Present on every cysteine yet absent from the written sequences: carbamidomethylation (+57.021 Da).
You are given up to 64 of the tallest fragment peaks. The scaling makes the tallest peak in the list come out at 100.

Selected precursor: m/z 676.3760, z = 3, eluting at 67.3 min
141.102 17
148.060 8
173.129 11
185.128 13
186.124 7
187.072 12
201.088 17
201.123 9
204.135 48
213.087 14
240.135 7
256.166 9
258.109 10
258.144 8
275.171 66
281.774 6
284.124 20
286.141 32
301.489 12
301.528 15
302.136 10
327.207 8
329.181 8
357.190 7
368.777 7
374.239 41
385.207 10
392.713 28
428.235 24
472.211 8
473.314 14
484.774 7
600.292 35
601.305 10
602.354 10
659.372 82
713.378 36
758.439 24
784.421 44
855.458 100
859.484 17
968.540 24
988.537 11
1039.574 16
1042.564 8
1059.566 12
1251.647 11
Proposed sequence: not identified

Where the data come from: Biological source: Streptomyces peucetius subsp. caesius. Proteolysis was carried out with trypsin. Instrument = Q Exactive HF; fragmentation = HCD.